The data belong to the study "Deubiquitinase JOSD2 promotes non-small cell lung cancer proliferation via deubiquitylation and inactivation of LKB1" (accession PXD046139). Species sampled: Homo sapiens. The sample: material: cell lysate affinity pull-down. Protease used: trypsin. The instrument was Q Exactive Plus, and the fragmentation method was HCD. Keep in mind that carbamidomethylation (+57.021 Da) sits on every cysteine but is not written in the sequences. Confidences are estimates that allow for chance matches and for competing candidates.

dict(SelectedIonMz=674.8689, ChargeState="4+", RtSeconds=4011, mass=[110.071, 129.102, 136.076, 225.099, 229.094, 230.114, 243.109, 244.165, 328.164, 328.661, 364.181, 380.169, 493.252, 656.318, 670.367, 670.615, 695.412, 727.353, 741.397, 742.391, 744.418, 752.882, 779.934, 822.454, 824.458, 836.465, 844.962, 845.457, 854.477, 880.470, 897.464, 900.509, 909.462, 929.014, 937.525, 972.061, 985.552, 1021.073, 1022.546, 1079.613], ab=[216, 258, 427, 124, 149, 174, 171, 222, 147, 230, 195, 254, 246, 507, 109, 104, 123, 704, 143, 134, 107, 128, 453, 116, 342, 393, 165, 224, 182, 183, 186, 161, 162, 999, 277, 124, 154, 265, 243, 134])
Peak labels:
m/z 243.109: y2+
m/z 380.169: y3+
m/z 493.252: y4+
m/z 656.318: y5+
m/z 328.661: y5++
m/z 727.353: y6+
m/z 364.181: y6++
m/z 897.464: y8+
m/z 752.882: y14++
m/z 844.962: y16++
m/z 880.470: y17++
m/z 695.412: b6+
m/z 824.458: b7+
m/z 937.525: b8+
m/z 1079.613: b10+
m/z 744.418: b14++
m/z 779.934: b15++
m/z 836.465: b16++
m/z 900.509: b17++
m/z 929.014: b18++
m/z 985.552: b19++
m/z 1021.073: b20++
m/z 225.099: y2-H2O+
m/z 670.367: precursor-H2O++++
m/z 670.615: precursor-NH3++++
m/z 110.071: imm(H)
m/z 136.076: imm(Y)
m/z 845.457: y16++ isotope
Best hit: KPLQEVEIAAITHGALQGLAYLHSH (prob. 0.99)
Chemical formula: C122H194N34O35; Monoisotopic mass: 2695.4446 Da; Error: +0.7 ppm; Bonds covered: 16 of 24; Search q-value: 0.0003; Source protein: Serine/threonine-protein kinase TAO1 (TAOK1, Q7L7X3); Location: 121-145; Protein's organism: Homo sapiens; Measured neutral mass: 2695.446 Da; Specificity: one end was not made by the enzyme; Order taken from the database: K1-V6, T12-G14, S24-H25